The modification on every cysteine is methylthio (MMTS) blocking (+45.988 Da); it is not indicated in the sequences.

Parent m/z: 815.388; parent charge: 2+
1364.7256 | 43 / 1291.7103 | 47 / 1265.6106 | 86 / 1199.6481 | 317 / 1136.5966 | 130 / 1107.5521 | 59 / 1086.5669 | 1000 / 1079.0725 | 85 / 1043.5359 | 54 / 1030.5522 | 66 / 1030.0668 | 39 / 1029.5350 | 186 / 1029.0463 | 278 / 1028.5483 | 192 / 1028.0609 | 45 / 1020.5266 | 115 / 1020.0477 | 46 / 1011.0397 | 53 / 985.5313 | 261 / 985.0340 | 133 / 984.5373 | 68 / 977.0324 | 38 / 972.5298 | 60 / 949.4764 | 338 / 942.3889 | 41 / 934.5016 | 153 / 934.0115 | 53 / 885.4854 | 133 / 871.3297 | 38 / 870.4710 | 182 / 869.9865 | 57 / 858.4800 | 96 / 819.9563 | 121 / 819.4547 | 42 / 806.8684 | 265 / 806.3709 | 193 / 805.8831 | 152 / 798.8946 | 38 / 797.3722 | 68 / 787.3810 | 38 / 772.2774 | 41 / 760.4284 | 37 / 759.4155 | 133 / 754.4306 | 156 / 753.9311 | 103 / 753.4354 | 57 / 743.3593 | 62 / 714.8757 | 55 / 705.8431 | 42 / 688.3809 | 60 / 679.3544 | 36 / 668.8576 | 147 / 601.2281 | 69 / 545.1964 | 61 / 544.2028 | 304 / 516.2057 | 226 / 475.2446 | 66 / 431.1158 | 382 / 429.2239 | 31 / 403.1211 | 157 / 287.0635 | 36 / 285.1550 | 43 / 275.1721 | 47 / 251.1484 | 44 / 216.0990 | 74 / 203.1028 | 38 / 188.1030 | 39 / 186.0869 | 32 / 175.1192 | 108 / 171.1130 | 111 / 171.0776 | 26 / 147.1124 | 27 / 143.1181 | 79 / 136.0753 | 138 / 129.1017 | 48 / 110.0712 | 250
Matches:
1) GSCHIGGNVATNAGGLR (0.99)
Mods: only the fixed ones | Chemical formula: C64H108N24O22S2 | Bonds covered: 10 of 16 | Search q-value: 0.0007 | From protein: D-2-hydroxyglutarate dehydrogenase, mitochondrial (D2hgdh, P84850) | Species: Rattus norvegicus
Peak assignments: 1086.5669 = y12+, 431.1158 = b4+, 1199.6481 = y13+, 544.2028 = b5+, 806.8684 = p-NH3++, 110.0712 = H immonium, 516.2057 = a5+, 806.3709 = p-H2O++, 1029.5350 = y11+, 403.1211 = a4+, 668.8576 = y14++, 759.4155 = y8+, 171.1130 = int IG, 175.1192 = y1+, 858.4800 = y9+, 143.1181 = int IG-CO, 216.0990 = int TN, 601.2281 = b6+, 743.3593 = y15++, 972.5298 = y10+, 688.3809 = y7+, 251.1484 = int HI, 285.1550 = int NVA, 772.2774 = b8+, 942.3889 = b10+, 188.1030 = int TN-CO, 287.0635 = int CH, 186.0869 = int NA

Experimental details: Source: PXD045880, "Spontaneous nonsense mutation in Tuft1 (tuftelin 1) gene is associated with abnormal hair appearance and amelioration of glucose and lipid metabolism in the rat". In terms of species, the sample is from Rattus norvegicus. The sample: strain: BXH6 recombinant inbred; material: liver; genotype: Tuft1 nonsense mutant. Digestion enzyme: trypsin. Acquisition details: instrument Orbitrap Exploris 480, fragmentation HCD.